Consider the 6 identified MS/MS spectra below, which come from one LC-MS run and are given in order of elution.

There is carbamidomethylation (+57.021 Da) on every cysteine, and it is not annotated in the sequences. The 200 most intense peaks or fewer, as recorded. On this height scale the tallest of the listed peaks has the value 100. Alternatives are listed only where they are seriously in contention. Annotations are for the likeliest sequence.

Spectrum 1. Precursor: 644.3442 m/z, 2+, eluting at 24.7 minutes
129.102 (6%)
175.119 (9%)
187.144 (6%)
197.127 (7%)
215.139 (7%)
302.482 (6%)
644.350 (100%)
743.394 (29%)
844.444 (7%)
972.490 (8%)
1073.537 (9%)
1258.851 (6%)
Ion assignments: y6 (743.394); y7 +T (844.444); y9 +GA (972.490); y10 +T (1073.537); b2 +LT (215.139); y1-H2O (129.102); b2-H2O (197.127); a2 (187.144)
Sequence: LTTGATPELQEK [90%]
Chemical formula: C55H94N14O21
Calculated mass: 1286.6718 Da
Error: +1.6 ppm
Backbone bonds with an ion: 4 of 11
Precursor neutral mass: 1286.674 Da

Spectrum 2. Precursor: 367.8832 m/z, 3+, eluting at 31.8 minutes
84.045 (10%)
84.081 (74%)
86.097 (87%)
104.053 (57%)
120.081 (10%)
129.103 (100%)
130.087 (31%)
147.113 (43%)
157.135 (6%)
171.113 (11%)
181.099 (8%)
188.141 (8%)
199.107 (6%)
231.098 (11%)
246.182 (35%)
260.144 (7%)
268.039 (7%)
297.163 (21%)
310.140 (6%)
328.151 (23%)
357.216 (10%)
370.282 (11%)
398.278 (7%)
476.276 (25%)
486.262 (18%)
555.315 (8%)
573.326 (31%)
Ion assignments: y1 +K (147.113); y2 +V (246.182); y4 +TE (476.276); y5 +P (573.326); b2 +MK (260.144); y1-H2O (129.103); y1-NH3 (130.087); y3-H2O (357.216); y5-H2O (555.315); internal IG (171.113); internal PT-H2O (181.099); internal PT (199.107); internal TE (231.098); internal PTE-H2O (310.140); internal PTE (328.151); internal KIGV (398.278); E-H2O immonium (84.045); K-NH3 immonium (84.081); L/I immonium (86.097); M immonium (104.053)
Sequence: MKIGVPTEVK [99%]
Chemical formula: C49H88N12O14S
Calculated mass: 1100.6264 Da
Error: +1.3 ppm
Backbone bonds with an ion: 5 of 9
Precursor neutral mass: 1100.628 Da

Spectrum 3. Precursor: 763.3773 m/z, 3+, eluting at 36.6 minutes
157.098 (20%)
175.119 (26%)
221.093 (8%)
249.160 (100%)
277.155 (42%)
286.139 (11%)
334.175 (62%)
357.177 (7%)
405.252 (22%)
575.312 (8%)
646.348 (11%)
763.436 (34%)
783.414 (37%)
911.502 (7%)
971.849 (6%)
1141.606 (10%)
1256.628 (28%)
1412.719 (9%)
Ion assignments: y1 +R (175.119); y5 (575.312); y6 +A (646.348); y7 +H (783.414); y8 +K (911.502); y10 +TE (1141.606); y11 +D (1256.628); y13 +GV (1412.719); b2 +LY (277.155); b3 +G (334.175); a2 (249.160); internal GV (157.098); internal YG (221.093); internal GVE (286.139); internal GVEA (357.177)
Sequence: LYGVEAAGDGVDTEKHAASIER [90%]
Chemical formula: C97H154N28O36
Calculated mass: 2287.1081 Da
Error: +0.9 ppm
Backbone bonds with an ion: 10 of 21
Precursor neutral mass: 2287.110 Da

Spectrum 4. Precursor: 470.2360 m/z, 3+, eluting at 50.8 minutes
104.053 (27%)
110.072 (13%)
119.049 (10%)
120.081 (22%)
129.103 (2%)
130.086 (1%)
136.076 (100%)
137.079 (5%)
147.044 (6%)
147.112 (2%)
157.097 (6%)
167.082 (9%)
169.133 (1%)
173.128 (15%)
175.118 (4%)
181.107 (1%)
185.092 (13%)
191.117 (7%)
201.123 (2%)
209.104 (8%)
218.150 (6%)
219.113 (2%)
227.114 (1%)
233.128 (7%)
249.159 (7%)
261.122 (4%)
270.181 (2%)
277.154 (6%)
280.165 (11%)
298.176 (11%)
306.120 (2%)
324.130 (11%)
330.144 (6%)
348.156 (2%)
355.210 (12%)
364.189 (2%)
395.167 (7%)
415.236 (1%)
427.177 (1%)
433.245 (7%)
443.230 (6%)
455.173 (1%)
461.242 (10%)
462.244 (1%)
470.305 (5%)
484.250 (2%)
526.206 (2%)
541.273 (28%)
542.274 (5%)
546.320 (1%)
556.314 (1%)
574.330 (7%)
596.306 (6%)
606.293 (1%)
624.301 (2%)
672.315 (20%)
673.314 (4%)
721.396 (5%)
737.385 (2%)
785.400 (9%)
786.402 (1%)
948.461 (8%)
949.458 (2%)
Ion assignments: y1 +K (147.112); y2 +A (218.150); y3 +H (355.210); y4 +E (484.250); y5 +G (541.273); y6 +M (672.315); y7 +L (785.400); y8 +Y (948.461); b2 +YP (261.122); b3 +S (348.156); b4 +I (461.242); b5 +Y (624.301); b6 +L (737.385); y1-H2O (129.103); y1-NH3 (130.086); y2-NH3 (201.123); b3-H2O (330.144); b4-H2O (443.230); b5-H2O (606.293); a2 (233.128); a4 (433.245); a5 (596.306); internal PS-CO (157.097); internal PS-H2O (167.082); internal HA-CO (181.107); internal PS (185.092); internal HA (209.104); internal IY-CO (249.159); internal IY (277.154); internal PSI-H2O (280.165); internal PSI (298.176); internal GEH-H2O (306.120); internal GEH (324.130); internal SIY (364.189); internal GEHA (395.167); internal MGEH (455.173); M immonium (104.053); H immonium (110.072); Y immonium (136.076); Y immonium 13C (137.079); b4 13C (462.244); y5 13C (542.274); y6 13C (673.314); y7 13C (786.402); y8 13C (949.458)
Sequence: YPSIYLMGEHAK [99%]
Chemical formula: C65H97N15O18S
Calculated mass: 1407.6857 Da
Error: +0.4 ppm
Backbone bonds with an ion: 10 of 11
Precursor neutral mass: 1407.686 Da

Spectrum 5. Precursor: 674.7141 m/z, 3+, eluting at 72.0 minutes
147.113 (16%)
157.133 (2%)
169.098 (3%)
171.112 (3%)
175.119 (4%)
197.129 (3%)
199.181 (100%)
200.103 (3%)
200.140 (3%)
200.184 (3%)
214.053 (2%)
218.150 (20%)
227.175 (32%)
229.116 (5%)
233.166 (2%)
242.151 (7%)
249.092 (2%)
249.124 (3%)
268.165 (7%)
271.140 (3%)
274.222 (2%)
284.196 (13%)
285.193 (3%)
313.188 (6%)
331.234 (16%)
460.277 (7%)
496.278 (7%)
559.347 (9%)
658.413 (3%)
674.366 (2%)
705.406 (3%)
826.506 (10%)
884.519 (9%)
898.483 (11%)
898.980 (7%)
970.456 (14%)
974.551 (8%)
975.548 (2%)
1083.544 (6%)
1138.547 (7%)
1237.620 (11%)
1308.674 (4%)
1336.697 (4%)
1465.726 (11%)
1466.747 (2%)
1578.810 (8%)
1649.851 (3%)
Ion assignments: y1 +K (147.113); y2 +A (218.150); y3 +L (331.234); y4 +E (460.277); y5 +V (559.347); y6 +V (658.413); y8 +PA (826.506); y18²⁺ (898.483); b2 +IL (227.175); b3 +G (284.196); b11 (1083.544); y2-H2O (200.140); a2 (199.181); internal PA (169.098); internal LG (171.112); internal GAA (200.103); internal DL (229.116); internal LGA (242.151); internal PAV (268.165); internal GAAA (271.140); internal LGAA (313.188); internal PAVVE (496.278); a2 13C (200.184); y18²⁺ 13C (898.980)
Sequence: ILGAAAEEGRDLPAVVELAK [99%]
Chemical formula: C89H152N24O29
Calculated mass: 2021.1157 Da
Error: +2.4 ppm
Backbone bonds with an ion: 10 of 19
Precursor neutral mass: 2021.120 Da

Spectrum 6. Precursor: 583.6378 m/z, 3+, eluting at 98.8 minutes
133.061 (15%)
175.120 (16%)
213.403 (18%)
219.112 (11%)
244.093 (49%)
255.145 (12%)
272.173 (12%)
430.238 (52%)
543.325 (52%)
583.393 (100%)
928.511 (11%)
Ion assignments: y1 +R (175.120); y2 +P (272.173); y4 +SA (430.238); y5 +I (543.325); b2 +DQ (244.093); y2-NH3 (255.145); internal FA (219.112)
Sequence: DQFAFVLDGNVISAPR [90%]
Chemical formula: C79H121N21O24
Calculated mass: 1747.8893 Da
Error: +1.3 ppm
Backbone bonds with an ion: 5 of 15
Precursor neutral mass: 1747.892 Da

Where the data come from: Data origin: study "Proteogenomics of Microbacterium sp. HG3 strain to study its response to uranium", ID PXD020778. The biological source of the sample is Microbacterium sp. Conditions of this sample: strain: HG3. Digestion enzyme: trypsin. Acquired on Q Exactive HF.